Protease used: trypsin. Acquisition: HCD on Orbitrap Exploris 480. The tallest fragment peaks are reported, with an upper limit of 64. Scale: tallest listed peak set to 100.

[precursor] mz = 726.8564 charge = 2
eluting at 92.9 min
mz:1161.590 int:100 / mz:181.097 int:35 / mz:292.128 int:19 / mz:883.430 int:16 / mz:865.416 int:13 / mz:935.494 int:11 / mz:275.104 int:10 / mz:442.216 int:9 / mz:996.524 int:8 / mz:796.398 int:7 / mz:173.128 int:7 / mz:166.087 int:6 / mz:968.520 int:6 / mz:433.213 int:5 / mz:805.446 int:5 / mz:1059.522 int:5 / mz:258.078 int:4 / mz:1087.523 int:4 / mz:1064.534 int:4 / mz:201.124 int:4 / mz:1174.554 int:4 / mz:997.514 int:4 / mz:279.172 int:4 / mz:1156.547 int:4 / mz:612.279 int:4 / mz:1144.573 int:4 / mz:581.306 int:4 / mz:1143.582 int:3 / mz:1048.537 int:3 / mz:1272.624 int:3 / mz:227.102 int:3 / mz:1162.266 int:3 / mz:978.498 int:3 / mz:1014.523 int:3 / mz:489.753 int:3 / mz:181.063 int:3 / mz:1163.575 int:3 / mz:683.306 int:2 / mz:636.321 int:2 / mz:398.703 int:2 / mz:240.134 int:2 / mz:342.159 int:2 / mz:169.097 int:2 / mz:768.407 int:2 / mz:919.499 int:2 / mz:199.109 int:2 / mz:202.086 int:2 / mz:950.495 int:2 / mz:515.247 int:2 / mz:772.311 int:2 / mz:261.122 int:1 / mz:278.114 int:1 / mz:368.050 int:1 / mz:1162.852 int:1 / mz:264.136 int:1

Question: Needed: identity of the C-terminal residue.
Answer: F, that is, phenylalanine.

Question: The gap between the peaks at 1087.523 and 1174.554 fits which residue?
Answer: The peaks are 87.031 apart, matching serine (S) with residue mass 87.032.

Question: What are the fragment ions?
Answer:
- y1, 166.087
- y2, 279.172
- y9, 935.494
- y10, 1064.534
- y11, 1161.590
- y11^2, 581.306
- b2, 292.128
- b10, 1087.523
- b11, 1174.554
- y11-H2O, 1143.582
- y11-NH3, 1144.573
- y12-NH3, 1272.624
- y12-H2O^2, 636.321
- b2-NH3, 275.104
- b11-H2O, 1156.547
- a2, 264.136
- a10, 1059.522
- int. IS-CO, 173.128
- int. PE-CO, 199.109
- int. IS, 201.124
- int. PE, 227.102
- int. PEGGRD, 612.279

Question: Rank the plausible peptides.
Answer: YQPEGGRDAISIF - firm, 99%

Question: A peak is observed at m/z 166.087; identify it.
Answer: Identity of m/z 166.087: y1 - the last residue (F), charge 1+.